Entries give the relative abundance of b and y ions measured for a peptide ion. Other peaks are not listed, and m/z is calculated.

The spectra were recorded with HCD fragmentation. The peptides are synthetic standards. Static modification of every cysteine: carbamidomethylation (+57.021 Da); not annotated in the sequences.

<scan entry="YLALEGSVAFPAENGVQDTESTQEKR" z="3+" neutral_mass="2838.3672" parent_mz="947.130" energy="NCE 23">
<mzs>175.119 277.155 303.214 348.192 461.276 590.318 746.355 894.922 904.477 968.456 1003.974 1053.509 1097.025 1125.535 1190.057 1221.571 1246.599 1282.117</mzs>
<intensities>7 44 8 74 24 25 10 100 17 82 84 25 17 68 48 16 16 24</intensities>
<annotation>"y1" "b2" "y2" "b3" "b4" "b5" "y13++" "y16++" "b9" "y17++" "y18++" "y19++" "y20++" "y21++" "y22++" "y10" "y23++" "y24++"</annotation>
</scan>

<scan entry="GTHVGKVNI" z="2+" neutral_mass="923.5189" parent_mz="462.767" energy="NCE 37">
<mzs>132.102 159.076 237.158 246.145 290.664 296.135 345.213 383.732 395.204 397.219 452.225 473.308 530.330 580.320 629.398 679.389 766.457 793.432</mzs>
<intensities>13 8 2 24 2 100 5 18 31 2 18 5 24 10 13 9 3 3</intensities>
<annotation>"y1" "b2" "y4++" "y2" "b6++" "b3" "y3" "y7++" "b4" "b8++" "b5" "y4" "y5" "b6" "y6" "b7" "y7" "b8"</annotation>
</scan>

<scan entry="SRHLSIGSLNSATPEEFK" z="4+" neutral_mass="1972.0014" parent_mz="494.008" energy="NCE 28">
<mzs>147.113 244.140 247.645 291.161 294.181 325.163 347.703 375.687 376.214 381.199 384.876 419.730 423.224 442.237 476.272 494.283 533.294 552.266 576.810 581.315 612.328 649.319 662.852 750.367 821.404 838.453 908.436 951.537</mzs>
<intensities>10 3 5 11 13 29 4 5 8 9 7 27 6 8 18 100 41 8 39 19 9 76 4 36 11 7 6 5</intensities>
<annotation>"y1" "b2" "b4++" "b5++" "y2" "y5++" "b6++" "y6++" "b7++" "b3" "b11+++" "b8++" "y3" "b13+++" "b9++" "b4" "b10++" "y4" "b11++" "b5" "b12++" "y5" "b13++" "y6" "y7" "b8" "y8" "b9"</annotation>
</scan>

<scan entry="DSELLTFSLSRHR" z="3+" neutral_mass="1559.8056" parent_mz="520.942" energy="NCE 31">
<mzs>175.119 203.066 278.159 312.178 332.109 334.701 378.217 445.193 451.751 468.279 502.275 555.311 558.277 558.817 615.359 668.395 679.881 723.397 755.427 902.495 1003.543</mzs>
<intensities>10 12 1 2 16 1 4 5 14 1 63 1 1 100 82 1 56 4 1 1 1</intensities>
<annotation>"y1" "b2" "y4++" "y2" "b3" "y5++" "y6++" "b4" "y7++" "y3" "y8++" "y4" "b5" "y9++" "y10++" "y5" "y11++" "y12++" "y6" "y7" "y8"</annotation>
</scan>

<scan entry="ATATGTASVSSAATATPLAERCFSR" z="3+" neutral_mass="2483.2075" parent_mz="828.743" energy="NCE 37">
<mzs>173.092 175.119 244.129 345.177 363.179 503.246 568.287 740.372 775.891 819.407 862.923 912.457 955.973 991.492 1042.016 1070.526 1121.050</mzs>
<intensities>43 42 10 15 8 13 12 28 12 25 100 46 90 56 25 51 18</intensities>
<annotation>"b2" "y1" "b3" "b4" "y5++" "b6" "y9++" "y13++" "y14++" "y15++" "y16++" "y17++" "y18++" "y19++" "y20++" "y21++" "y22++"</annotation>
</scan>

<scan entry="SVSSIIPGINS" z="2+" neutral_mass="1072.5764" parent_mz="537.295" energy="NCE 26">
<mzs>187.108 474.256 487.251 600.335 887.483</mzs>
<intensities>67 18 100 34 16</intensities>
<annotation>"b2" "b5" "y5" "y6" "y9"</annotation>
</scan>

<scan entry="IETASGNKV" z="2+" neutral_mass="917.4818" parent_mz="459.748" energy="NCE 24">
<mzs>118.086 243.134 246.181 288.161 338.685 344.182 401.209 415.219 417.246 504.278 575.315 673.315 676.362 801.410 805.405</mzs>
<intensities>2 58 2 1 3 7 3 2 5 18 14 1 100 2 24</intensities>
<annotation>"y1" "b2" "y2" "y6++" "y7++" "b3" "b8++" "b4" "y4" "y5" "y6" "b7" "y7" "b8" "y8"</annotation>
</scan>

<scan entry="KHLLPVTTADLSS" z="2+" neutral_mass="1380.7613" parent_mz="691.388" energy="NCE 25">
<mzs>106.050 193.082 266.161 306.166 379.245 395.253 421.193 445.777 481.295 492.329 538.809 589.382 593.278 595.351 638.867 688.450 694.325 789.498 890.447 961.583 1003.531 1076.610 1189.694</mzs>
<intensities>2 33 8 6 13 2 2 4 4 63 100 1 3 72 65 14 4 9 24 11 5 42 23</intensities>
<annotation>"y1" "y2" "b2" "y3" "b3" "b7++" "y4" "b8++" "b9++" "b4" "b10++" "b5" "y6" "b11++" "b12++" "b6" "y7" "b7" "y9" "b9" "y10" "b10" "b11"</annotation>
</scan>

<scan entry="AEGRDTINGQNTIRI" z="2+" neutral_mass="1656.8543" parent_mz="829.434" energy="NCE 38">
<mzs>201.087 288.203 414.210 529.237 729.395 763.887 801.458 915.501 1028.585 1042.491 1129.632 1244.659</mzs>
<intensities>32 28 24 47 100 38 45 58 41 22 41 26</intensities>
<annotation>"b2" "y2" "b4" "b5" "y13++" "b14++" "y7" "y8" "y9" "b10" "y10" "y11"</annotation>
</scan>